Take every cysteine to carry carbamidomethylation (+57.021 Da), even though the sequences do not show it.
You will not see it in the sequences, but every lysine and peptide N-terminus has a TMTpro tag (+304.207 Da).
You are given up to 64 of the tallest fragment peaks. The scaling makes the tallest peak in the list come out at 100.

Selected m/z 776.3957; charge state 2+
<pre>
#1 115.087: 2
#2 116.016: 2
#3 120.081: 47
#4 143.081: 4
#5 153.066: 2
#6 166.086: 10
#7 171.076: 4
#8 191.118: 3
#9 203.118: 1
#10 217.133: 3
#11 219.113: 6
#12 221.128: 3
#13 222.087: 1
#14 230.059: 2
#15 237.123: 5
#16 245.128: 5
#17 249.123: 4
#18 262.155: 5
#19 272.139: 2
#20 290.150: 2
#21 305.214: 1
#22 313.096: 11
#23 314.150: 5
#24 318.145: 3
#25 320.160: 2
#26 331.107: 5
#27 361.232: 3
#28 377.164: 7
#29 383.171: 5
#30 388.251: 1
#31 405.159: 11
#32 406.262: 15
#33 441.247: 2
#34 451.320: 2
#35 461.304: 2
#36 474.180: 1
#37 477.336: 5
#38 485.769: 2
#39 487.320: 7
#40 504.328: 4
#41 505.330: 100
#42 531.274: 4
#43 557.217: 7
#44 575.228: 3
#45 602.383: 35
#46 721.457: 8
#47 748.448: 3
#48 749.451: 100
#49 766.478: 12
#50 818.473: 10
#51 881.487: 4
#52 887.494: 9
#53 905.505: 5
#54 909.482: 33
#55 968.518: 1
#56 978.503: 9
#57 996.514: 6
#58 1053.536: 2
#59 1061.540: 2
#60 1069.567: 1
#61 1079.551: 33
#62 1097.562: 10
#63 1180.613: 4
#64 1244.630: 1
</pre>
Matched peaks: 166.086 = y1; 237.123 = y2; 406.262 = b1; 505.330 = b2; 602.383 = b3; 749.451 = b4; 909.482 = b5; 996.514 = b6; 1097.562 = b7; 1244.630 = b8; 219.113 = y2-H2O; 290.150 = y3-H2O; 487.320 = b2-H2O; 978.503 = b6-H2O; 1079.551 = b7-H2O; 477.336 = a2; 721.457 = a4; 881.487 = a5; 968.518 = a6; 1069.567 = a7; 115.087 = int. AA-CO; 143.081 = int. AA; 217.133 = int. PF-CO; 221.128 = int. TF-CO; 245.128 = int. PF; 249.123 = int. TF; 320.160 = int. TFA; 405.159 = int. PFC; 120.081 = F immonium; 305.214 = cleaved tag
Putative peptide: TVPFCSTFAAF (near certain, 99%)
Modifications: only the fixed ones
Chemical formula: C67[13C]7H107N13[15N]2O19S
Calculated mass: 1550.7764 Da
Error: +0.3 ppm
Matched intensity: 78%
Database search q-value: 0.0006
Source protein: Transketolase (Tkt, P50137)
Position in protein: 382-392
Taxon: Rattus norvegicus
Observed mass: 1550.777 Da
Order not shown by the fragments: none

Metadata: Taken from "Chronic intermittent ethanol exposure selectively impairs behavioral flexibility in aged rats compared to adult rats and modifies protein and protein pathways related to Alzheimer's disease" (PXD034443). Sample organism: Rattus norvegicus. Sample details: material: hippocampus; time: aged (70 weeks old at start); tmt mix: ethanol gavage and water gavage rats; fraction: 12. Proteolytic enzyme: trypsin. Analysis was carried out on Q Exactive HF.